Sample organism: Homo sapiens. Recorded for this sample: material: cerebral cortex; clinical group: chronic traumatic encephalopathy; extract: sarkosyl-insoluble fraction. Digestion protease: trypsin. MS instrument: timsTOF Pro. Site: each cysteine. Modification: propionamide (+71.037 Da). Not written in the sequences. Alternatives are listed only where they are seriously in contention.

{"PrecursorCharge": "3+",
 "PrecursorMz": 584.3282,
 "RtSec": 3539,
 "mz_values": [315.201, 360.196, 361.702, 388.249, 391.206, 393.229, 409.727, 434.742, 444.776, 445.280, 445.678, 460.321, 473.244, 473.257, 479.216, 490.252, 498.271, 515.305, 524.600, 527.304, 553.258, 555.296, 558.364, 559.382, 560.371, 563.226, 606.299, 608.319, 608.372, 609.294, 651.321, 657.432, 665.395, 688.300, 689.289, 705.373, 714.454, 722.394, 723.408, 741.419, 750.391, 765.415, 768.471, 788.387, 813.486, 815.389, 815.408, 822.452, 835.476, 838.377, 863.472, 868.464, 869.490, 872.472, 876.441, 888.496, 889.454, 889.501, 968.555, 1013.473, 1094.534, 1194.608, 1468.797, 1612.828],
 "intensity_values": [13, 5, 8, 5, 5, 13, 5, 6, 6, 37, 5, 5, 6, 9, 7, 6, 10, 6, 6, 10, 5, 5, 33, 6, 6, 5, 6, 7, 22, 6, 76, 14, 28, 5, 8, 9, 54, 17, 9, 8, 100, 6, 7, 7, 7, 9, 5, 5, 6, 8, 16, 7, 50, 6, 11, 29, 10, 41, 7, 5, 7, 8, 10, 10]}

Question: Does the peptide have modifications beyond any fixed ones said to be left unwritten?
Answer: Negative.

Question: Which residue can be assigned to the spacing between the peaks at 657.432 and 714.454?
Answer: Observed difference: 57.022. Matching residue: glycine (G). Residue mass: 57.021.

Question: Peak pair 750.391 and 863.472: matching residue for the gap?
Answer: Observed 113.081, residue mass 113.084, matched to leucine or isoleucine (L/I).

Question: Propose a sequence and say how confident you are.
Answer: {"VGVHSGNVLCGVIGLQK": "99%"}

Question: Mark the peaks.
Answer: 388.249 y3, 393.229 b4, 445.280 y4, 558.364 y5, 651.321 b7, 657.432 y6, 714.454 y7, 722.394 a8, 750.391 b8, 835.476 a9, 863.472 b9, 888.496 y8, 1094.534 b11

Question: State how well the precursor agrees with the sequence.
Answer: By calculation the m/z is 584.3259, which means an error of +3.9 ppm.